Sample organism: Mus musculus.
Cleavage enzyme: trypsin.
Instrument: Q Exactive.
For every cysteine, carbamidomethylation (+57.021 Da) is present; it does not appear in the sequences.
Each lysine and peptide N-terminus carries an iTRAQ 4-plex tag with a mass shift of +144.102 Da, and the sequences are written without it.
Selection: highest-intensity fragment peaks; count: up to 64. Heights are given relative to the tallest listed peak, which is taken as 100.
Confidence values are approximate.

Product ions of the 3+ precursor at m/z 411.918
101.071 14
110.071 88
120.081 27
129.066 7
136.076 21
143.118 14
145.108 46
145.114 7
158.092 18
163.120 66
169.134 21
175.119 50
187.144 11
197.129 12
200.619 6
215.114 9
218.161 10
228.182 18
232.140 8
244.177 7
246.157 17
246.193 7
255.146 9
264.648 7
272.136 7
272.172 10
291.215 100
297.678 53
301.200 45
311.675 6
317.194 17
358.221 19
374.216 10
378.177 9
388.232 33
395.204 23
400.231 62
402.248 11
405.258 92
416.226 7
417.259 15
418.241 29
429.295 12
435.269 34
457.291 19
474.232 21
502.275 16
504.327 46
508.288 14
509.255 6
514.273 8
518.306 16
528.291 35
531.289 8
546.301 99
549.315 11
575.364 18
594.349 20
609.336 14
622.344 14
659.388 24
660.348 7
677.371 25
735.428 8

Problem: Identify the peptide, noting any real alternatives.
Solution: TATQLAVNK, probability 0.99

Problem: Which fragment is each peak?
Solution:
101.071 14 Imm-Q
110.071 88 ?
120.081 27 ?
129.066 7 ?
136.076 21 ?
143.118 14 ?
145.108 46 tag ion
145.114 7 ?
158.092 18 ?
163.120 66 ?
169.134 21 ?
175.119 50 ?
187.144 11 ?
197.129 12 ?
200.619 6 ?
215.114 9 ?
218.161 10 a1
228.182 18 ?
232.140 8 ?
244.177 7 ?
246.157 17 b1
246.193 7 ?
255.146 9 ?
264.648 7 ?
272.136 7 ?
272.172 10 ?
291.215 100 y1
297.678 53 ?
301.200 45 ?
311.675 6 ?
317.194 17 b2
358.221 19 ?
374.216 10 ?
378.177 9 ?
388.232 33 y2-NH3
395.204 23 ?
400.231 62 b3-H2O
402.248 11 ?
405.258 92 y2
416.226 7 ?
417.259 15 ?
418.241 29 b3
429.295 12 ?
435.269 34 ?
457.291 19 ?
474.232 21 ?
502.275 16 ?
504.327 46 y3
508.288 14 ?
509.255 6 ?
514.273 8 ?
518.306 16 a4
528.291 35 b4-H2O
531.289 8 ?
546.301 99 b4
549.315 11 ?
575.364 18 y4
594.349 20 ?
609.336 14 ?
622.344 14 ?
659.388 24 b5
660.348 7 ?
677.371 25 ?
735.428 8 ?

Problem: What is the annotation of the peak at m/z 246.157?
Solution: m/z: 246.157 | Ion: b1 | Description: the first residue (T), charge 1+

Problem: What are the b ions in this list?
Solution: b1, b2, b3, b4 and b5.

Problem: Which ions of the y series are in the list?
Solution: y1, y2, y3 and y4.

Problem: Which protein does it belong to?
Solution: T-complex protein 1 subunit eta (Cct7, P80313), residues 127 to 135.